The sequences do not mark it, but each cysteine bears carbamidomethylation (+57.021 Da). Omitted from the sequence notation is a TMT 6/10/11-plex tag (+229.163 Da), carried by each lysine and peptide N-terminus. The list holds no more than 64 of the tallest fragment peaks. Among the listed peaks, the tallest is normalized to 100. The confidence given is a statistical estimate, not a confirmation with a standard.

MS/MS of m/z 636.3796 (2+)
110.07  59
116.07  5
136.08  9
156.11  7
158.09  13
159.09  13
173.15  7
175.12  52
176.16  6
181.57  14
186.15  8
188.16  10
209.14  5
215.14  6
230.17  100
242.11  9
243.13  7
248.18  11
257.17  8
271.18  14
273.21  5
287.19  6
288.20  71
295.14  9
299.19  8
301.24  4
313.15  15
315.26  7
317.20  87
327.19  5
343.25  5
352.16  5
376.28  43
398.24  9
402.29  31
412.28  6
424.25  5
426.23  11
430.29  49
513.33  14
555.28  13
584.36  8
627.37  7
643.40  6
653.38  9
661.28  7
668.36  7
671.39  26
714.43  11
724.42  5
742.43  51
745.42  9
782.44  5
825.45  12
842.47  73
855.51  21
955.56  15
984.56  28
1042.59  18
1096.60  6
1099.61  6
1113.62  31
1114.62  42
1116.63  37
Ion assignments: 175.12 (y1), 288.20 (y2), 745.42 (y7), 842.47 (y8), 955.56 (y9), 317.20 (b1), 430.29 (b2), 584.36 (b4), 671.39 (b5), 742.43 (b6), 855.51 (b7), 984.56 (b8), 158.09 (y1-NH3), 271.18 (y2-NH3), 825.45 (y8-NH3), 412.28 (b2-H2O), 653.38 (b5-H2O), 724.42 (b6-H2O), 402.29 (a2), 643.40 (a5), 714.43 (a6), 627.37 (p-H2O++), 215.14 (int. LE-CO), 242.11 (int. PGS), 243.13 (int. LE), 313.15 (int. PGSA), 426.23 (int. PGSAL), 555.28 (int. PGSALE), 230.17 (tag ion)
Proposed peptides:
1. SLPGSALELR: 0.99
Modifications: only the fixed ones | Precursor error: -0.1 ppm | Bonds covered: 9 of 9 | Protein match: Liprin-alpha-3 (Ppfia3, P60469) | Location: 508-517 | Species: Mus musculus

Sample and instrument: The analysed material came from Mus musculus. Sample conditions: strain: C57BL/6J background; material: hippocampus; time: postnatal day 20; extract: total proteome (phospho-enrichment flow-through), high-pH reversed-phase fraction; tmt mix: 5 control and 5 Ndr1/2 double knockout hippocampi; fraction: high-pH fraction 4. Protease for the digest: trypsin. Fragmentation: HCD; instrument: Orbitrap Eclipse.